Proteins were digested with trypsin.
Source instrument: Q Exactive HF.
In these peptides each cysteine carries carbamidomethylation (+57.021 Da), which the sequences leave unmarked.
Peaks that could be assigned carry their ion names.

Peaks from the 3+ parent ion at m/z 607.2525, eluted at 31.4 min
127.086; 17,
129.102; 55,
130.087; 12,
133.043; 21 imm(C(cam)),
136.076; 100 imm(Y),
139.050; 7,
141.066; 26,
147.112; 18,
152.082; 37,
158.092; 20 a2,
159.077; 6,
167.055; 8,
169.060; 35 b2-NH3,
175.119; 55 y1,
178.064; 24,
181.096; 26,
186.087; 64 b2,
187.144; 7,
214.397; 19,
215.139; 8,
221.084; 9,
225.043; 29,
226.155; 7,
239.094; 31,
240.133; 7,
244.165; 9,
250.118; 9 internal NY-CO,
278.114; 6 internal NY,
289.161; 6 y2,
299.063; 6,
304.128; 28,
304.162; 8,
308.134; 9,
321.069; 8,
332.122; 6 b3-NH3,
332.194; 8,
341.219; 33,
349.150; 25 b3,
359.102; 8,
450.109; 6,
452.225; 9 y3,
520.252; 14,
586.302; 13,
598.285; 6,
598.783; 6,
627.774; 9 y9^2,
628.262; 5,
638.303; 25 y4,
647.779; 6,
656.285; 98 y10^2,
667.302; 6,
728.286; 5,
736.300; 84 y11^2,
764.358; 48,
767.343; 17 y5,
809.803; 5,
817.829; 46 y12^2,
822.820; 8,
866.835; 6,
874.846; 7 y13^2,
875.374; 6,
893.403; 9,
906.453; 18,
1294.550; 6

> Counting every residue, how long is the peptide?
A total of 14 residues.

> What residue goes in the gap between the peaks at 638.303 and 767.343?
A gap of 129.040 fits glutamate (E), residue mass 129.043.

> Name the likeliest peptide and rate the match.
ANYCGGCNREWYNR
ID confidence: confident

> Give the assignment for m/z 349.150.
The peak at m/z 349.150 is the ion b3, which here means the first 3 residues (ANY), charge 1+.